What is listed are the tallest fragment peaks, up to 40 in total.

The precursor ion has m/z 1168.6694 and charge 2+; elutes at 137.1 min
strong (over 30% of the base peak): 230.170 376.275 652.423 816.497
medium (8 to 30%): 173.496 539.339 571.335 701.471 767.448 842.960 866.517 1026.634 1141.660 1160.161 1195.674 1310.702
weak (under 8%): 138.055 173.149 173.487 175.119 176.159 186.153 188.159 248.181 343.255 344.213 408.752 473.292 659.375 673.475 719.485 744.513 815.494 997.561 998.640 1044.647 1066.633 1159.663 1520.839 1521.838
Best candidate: [TMT6plex]-NK[TMT6plex]DPLN[Deamidated]ETVVDLYK[TMT6plex] (secure, 99%)
Mods: a TMT 6/10/11-plex tag on the N-terminus, a TMT 6/10/11-plex tag on K2, deamidation on N6 and a TMT 6/10/11-plex tag on K14
Molecular formula: C97[13C]12H177N20[15N]3O32
Error: -0.0 ppm
Explained intensity: 79%
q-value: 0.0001
Neutral mass: 2335.324 Da
Order not shown by the fragments: P4-L5, T8-V9
Fragment ions: tag ion = 230.170; b1 = 344.213; y1 = 376.275; int(K[TMT6plex]D) = 473.292; y2 = 539.339; y3 = 652.423; a2 = 673.475; b2 = 701.471; y4 = 767.448; b3 = 816.497; b11++ = 842.960; y5 = 866.517; a5 = 998.640; b5 = 1026.634; y7 = 1066.633; b6 = 1141.660; precursor-H2O++ = 1159.663; precursor-NH3++ = 1160.161; y8 = 1195.674; y9 = 1310.702; y11 = 1520.839; y11 iso1 = 1521.838

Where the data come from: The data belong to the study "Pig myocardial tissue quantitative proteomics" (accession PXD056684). The origin of the sample is Sus scrofa domesticus. Sample details: strain: Large White; material: myocardial tissue. Proteolytic enzyme: trypsin. Setup: Orbitrap Fusion, HCD.